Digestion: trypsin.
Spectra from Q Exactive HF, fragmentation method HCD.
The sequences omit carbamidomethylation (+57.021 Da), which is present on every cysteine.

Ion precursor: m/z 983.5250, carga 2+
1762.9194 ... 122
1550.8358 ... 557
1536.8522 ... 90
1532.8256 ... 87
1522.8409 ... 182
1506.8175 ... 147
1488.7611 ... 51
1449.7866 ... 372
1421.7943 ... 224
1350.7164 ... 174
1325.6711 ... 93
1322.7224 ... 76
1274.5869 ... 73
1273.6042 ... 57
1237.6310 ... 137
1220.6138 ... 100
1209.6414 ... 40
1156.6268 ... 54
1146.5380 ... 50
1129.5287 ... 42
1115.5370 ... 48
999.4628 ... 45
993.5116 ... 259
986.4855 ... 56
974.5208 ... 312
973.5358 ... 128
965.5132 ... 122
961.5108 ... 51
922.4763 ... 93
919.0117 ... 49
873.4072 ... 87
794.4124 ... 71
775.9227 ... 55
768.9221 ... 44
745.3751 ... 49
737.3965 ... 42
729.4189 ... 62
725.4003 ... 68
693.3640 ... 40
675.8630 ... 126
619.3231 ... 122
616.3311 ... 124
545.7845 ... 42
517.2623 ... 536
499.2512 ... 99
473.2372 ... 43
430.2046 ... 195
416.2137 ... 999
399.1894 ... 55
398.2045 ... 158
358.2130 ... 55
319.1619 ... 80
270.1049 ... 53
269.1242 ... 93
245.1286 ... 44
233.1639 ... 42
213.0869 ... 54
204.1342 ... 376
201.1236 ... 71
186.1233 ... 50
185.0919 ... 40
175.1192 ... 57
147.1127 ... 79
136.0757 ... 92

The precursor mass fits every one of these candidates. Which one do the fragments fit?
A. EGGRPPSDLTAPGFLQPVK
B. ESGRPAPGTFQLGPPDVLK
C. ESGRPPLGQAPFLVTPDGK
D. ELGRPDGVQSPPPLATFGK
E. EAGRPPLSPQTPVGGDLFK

Which one? C, ESGRPPLGQAPFLVTPDGK.

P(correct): 0.99
Ions assigned: {"147.1127": "y1", "204.1342": "y2", "319.1619": "y3", "416.2137": "y4", "517.2623": "y5", "616.3311": "y6", "729.4189": "y7", "973.5358": "y9", "1536.8522": "y15", "768.9221": "y15(2+)", "919.0117": "y18(2+)", "430.2046": "b4", "737.3965": "b7", "794.4124": "b8", "922.4763": "b9", "993.5116": "b10", "545.7845": "b11(2+)", "1237.6310": "b12", "619.3231": "b12(2+)", "1350.7164": "b13", "675.8630": "b13(2+)", "1449.7866": "b14", "725.4003": "b14(2+)", "1550.8358": "b15", "775.9227": "b15(2+)", "1762.9194": "b17", "186.1233": "y2-H2O", "398.2045": "y4-H2O", "399.1894": "y4-NH3", "499.2512": "y5-H2O", "1421.7943": "y14-H2O", "1220.6138": "b12-NH3", "1532.8256": "b15-H2O", "965.5132": "a10", "1209.6414": "a12", "1322.7224": "a13", "1522.8409": "a15", "974.5208": "parent-H2O(2+)", "185.0919": "internal PD-CO", "201.1236": "internal VT", "213.0869": "internal PD", "245.1286": "internal PF", "358.2130": "internal PFL"}